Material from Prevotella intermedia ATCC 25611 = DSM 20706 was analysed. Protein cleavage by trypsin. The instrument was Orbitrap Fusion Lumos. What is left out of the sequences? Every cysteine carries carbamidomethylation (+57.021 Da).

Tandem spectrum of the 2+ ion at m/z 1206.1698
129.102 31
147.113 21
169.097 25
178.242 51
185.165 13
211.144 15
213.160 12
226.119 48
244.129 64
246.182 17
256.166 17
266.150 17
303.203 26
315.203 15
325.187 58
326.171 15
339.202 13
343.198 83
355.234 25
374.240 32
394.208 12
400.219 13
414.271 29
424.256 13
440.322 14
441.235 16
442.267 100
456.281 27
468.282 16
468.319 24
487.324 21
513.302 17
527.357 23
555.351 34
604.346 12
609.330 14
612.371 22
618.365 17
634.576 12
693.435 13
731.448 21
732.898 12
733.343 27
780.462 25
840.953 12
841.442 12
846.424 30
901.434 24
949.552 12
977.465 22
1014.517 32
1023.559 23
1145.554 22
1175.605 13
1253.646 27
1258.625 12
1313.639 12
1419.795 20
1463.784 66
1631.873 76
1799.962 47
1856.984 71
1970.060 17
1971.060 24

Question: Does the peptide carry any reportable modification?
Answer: No reportable modification.

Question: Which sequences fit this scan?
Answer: DKVVIGPAPAPITEYELMIAGVK [almost certain]

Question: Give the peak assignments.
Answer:
147.113  y1
246.182  y2
303.203  y3
374.240  y4
487.324  y5
618.365  y6
731.448  y7
1023.559  y9
1253.646  y11
1463.784  y13
1631.873  y15
1799.962  y17
1856.984  y18
1970.060  y19
244.129  b2
343.198  b3
442.267  b4
555.351  b5
612.371  b6
780.462  b8
840.953  b16++
129.102  y1-H2O
226.119  b2-H2O
325.187  b3-H2O
326.171  b3-NH3
424.256  b4-H2O
315.203  a3
414.271  a4
527.357  a5
169.097  int PA
185.165  int VI-CO
211.144  int PI
213.160  int VI
266.150  int PAP
339.202  int IGPA
440.322  int KVVI
441.235  int PITE
733.343  int PITEYE
1971.060  y19 iso1

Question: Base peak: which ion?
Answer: For m/z 442.267, the assignment is b4: the first 4 residues (DKVV), charge 1+.